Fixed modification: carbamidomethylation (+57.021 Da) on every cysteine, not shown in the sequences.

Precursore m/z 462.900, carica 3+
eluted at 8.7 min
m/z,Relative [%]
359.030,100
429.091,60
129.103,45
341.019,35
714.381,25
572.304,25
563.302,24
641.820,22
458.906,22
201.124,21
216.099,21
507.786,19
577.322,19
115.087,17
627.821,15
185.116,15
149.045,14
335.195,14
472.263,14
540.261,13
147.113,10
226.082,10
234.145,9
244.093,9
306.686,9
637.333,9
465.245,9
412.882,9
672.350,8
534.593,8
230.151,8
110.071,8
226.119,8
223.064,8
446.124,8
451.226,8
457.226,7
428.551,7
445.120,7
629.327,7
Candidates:
* NEEATKHLETSK 0.99
Modifications: none
Calculated monoisotopic mass: 1385.6787 Da
Intensity explained: 39%
Taxon: Homo sapiens
Neutral mass: 1385.678 Da
Order not fixed by the main ion series: N1-E2, T5-K6, L8-E9
What each peak is: 110.071 = imm H, 129.103 = y1-18, 147.113 = y1, 216.099 = a2, 226.082 = b2-18, 234.145 = y2, 244.093 = b2, 335.195 = y3, 457.226 = precursor-17(3+), 472.263 = y8(2+), 507.786 = y9(2+), 563.302 = y10-18(2+), 572.304 = y10(2+), 577.322 = y5, 627.821 = y11-18(2+), 714.381 = y6

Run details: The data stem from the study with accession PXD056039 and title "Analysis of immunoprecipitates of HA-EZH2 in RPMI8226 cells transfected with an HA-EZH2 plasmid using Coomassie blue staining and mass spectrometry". Sample from Homo sapiens. Sample conditions: strain: RPMI8226; material: myeloma cell line immunoprecipitate; genotype: transfected with HA-EZH2 plasmid; treatment: anti-HA immunoprecipitation (bait HA-EZH2); extract: anti-HA immunoprecipitate, SDS-PAGE gel band, trypsin digest. Proteolysis was carried out with trypsin. Mass spectrometer LTQ Orbitrap, fragmentation HCD.